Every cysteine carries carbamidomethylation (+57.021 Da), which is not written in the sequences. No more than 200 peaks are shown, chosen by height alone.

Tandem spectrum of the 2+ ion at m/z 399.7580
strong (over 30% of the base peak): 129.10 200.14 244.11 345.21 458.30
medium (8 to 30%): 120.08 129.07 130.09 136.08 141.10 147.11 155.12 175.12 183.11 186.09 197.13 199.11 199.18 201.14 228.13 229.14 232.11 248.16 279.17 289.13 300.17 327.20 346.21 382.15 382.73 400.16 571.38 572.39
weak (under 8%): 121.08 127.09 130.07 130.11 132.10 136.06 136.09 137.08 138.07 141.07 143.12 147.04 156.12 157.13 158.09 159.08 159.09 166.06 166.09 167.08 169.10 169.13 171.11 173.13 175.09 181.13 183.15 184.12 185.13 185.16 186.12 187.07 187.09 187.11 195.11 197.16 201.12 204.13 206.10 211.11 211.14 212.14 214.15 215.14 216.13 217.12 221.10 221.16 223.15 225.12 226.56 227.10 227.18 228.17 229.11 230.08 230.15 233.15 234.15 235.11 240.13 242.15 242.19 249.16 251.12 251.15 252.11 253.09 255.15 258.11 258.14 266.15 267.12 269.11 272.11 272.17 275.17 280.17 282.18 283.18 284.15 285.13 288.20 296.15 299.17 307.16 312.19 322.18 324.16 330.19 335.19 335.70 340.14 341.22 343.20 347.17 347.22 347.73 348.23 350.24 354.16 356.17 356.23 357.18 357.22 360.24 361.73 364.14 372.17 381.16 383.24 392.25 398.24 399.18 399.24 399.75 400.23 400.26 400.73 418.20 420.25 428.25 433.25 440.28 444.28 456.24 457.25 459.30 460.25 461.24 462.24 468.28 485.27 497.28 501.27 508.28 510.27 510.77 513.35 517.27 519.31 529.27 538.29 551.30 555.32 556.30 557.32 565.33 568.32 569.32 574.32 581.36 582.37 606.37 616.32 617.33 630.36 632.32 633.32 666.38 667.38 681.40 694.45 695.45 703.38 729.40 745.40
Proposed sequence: NIILPTK
P(correct): 98%
Close rivals: none found
Mods: none | Theoretical neutral mass: 797.5011 Da | Precursor mass error: +0.4 ppm | Explained intensity: 38% | From protein: Transcriptional regulator (Ferpe_0437, H9UAN4) | Protein positions: 319-325 | Precursor neutral mass: 797.501 Da
Annotation: y1 147.11, y2 248.16, y3 345.21, y4 458.30, y5 571.38, b2 228.13, b3 341.22, y1-H2O 129.10, y1-NH3 130.09, y2-H2O 230.15, y3-H2O 327.20, y4-H2O 440.28, b2-NH3 211.11, a2 200.14, internal LPT 312.19, y1-H2O isotope 130.11, a2 isotope 201.14, y2 isotope 249.16, y3 isotope 346.21, y4 isotope 459.30, y5 isotope 572.39

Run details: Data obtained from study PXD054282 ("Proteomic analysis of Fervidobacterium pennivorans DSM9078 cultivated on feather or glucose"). The sample was sourced from Fervidobacterium pennivorans DSM 9078. Experimental condition: strain: DSM 9078; genome: CP003260. The digesting enzyme was trypsin. MS used: Orbitrap Exploris 480.